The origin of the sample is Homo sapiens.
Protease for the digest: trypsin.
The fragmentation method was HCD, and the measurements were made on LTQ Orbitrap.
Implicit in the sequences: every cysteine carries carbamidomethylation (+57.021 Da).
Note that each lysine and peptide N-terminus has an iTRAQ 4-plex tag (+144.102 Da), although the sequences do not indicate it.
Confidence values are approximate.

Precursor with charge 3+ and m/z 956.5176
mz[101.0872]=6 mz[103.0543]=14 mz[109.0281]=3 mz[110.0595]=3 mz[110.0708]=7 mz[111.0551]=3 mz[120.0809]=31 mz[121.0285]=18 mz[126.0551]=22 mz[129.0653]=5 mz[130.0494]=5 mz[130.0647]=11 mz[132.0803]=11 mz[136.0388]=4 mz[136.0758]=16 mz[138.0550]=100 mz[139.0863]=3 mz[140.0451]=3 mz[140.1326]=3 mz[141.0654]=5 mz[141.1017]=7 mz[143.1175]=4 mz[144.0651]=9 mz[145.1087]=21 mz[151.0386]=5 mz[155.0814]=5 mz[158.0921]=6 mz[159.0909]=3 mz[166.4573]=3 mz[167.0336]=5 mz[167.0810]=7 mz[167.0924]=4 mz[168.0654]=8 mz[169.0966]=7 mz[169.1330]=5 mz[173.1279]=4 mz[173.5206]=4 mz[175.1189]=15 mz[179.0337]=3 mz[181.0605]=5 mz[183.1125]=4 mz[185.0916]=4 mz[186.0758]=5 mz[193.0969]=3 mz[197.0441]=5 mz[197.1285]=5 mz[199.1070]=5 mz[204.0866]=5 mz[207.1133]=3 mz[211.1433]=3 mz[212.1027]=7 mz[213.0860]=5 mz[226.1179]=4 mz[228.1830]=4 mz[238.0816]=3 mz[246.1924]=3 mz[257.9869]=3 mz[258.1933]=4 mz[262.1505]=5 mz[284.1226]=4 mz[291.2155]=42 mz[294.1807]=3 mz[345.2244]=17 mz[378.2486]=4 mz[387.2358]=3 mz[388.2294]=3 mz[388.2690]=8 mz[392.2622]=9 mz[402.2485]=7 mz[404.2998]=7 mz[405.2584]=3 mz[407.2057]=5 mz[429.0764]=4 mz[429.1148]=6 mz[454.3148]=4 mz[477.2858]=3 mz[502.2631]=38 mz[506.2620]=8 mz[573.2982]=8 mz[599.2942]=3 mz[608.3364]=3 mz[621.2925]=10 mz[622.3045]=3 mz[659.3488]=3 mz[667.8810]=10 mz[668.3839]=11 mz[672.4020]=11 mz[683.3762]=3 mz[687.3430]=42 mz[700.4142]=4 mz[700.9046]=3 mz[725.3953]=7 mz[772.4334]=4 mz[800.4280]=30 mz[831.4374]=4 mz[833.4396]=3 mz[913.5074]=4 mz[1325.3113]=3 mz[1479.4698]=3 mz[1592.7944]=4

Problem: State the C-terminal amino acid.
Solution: Arginine, R.

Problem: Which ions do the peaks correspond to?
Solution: 175.1189 is y1, 345.2244 is y3, 672.4020 is y6, 667.8810 is y10++, 725.3953 is y11++, 831.4374 is y13++, 258.1933 is b1, 387.2358 is b2, 502.2631 is b3, 573.2982 is b4, 687.3430 is b5, 800.4280 is b6, 913.5074 is b7, 158.0921 is y1-NH3, 659.3488 is a5, 772.4334 is a6, 294.1807 is int. PPV, 506.2620 is int. PPVPD, 120.0809 is immonium F, 145.1087 is whole tag, 668.3839 is y10++ M+1

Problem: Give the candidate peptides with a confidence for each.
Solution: IEDANLIPPVPDDKFQDLVDAVR [99%]